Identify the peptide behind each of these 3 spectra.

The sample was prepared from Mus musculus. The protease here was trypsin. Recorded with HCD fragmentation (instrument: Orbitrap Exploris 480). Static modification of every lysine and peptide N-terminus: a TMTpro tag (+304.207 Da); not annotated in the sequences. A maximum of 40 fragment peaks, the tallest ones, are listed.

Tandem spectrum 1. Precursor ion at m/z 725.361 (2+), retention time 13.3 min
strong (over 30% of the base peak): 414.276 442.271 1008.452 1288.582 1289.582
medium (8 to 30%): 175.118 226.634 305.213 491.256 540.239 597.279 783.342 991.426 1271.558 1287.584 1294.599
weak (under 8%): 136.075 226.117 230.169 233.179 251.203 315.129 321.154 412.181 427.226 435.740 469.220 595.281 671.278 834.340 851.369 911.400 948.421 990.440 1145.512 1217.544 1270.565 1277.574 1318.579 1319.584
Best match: HPQGEQMYR, 99%
Molecular formula: C56[13C]7H97N17[15N]2O18S
Fragment matches:
y1: 175.118
y3: 469.220
y4: 597.279
y6: 783.342
y7: 911.400
y8: 1008.452
b1: 442.271
b5^2: 427.226
b6^2: 491.256
y2-NH3: 321.154
y8-H2O: 990.440
y8-NH3: 991.426
a1: 414.276
internal PQ: 226.117
internal QGE: 315.129
internal PQGE: 412.181
internal PQGEQ: 540.239
internal PQGEQM: 671.278
Imm-Y: 136.075
intact tag: 305.213

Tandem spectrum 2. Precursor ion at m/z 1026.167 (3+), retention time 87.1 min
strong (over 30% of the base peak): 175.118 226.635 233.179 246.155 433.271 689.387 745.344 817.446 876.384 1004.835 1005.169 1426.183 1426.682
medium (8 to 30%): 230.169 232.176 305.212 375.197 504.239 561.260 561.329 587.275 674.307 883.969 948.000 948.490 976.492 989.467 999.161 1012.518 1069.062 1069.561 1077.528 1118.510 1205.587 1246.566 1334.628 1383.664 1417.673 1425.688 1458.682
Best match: QQQQMEQEKQELM[+15.9949]ASMEEAR, 90%; else QQQQMEQEKQELMASM[+15.9949]EEAR, 10%
The fragments leave the site open.
Molecular formula: C113[13C]14H212N32[15N]4O45S3
Fragment matches (best match):
y1: 175.118
y2: 246.155
y3: 375.197
y4: 504.239
b1: 433.271
b2: 561.329
b3: 689.387
b4: 817.446
b5: 948.490
b6: 1077.528
b7: 1205.587
b8: 1334.628
b9^2: 883.969
b10^2: 948.000
b11^2: 1012.518
b12^2: 1069.062
y8-CH4SO: 876.384
y9-CH4SO: 989.467
y10-CH4SO: 1118.510
y11-CH4SO: 1246.566
precursor-CH4SO^3: 1004.835
intact tag: 305.212
precursor-CH4SO^3 13C: 1005.169
b12^2 13C: 1069.561

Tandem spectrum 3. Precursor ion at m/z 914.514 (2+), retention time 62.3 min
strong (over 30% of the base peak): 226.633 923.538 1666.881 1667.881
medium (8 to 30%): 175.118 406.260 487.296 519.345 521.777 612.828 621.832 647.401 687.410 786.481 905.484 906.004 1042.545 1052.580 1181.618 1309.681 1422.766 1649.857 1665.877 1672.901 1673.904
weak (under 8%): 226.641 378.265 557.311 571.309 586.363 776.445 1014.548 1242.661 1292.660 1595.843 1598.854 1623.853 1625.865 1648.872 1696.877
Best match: TLQEEHVTVAQLR, 99%
Molecular formula: C73[13C]7H135N21[15N]2O25
Fragment matches:
y1: 175.118
y4: 487.296
y5: 586.363
y6: 687.410
y7: 786.481
y8: 923.538
y9: 1052.580
y10: 1181.618
y11: 1309.681
y12: 1422.766
b1: 406.260
b2: 519.345
b3: 647.401
b4: 776.445
b5: 905.484
b6: 1042.545
b6^2: 521.777
b7^2: 571.309
b8: 1242.661
b8^2: 621.832
y11-NH3: 1292.660
b8-H2O^2: 612.828
a1: 378.265
a6: 1014.548
precursor-NH3^2: 906.004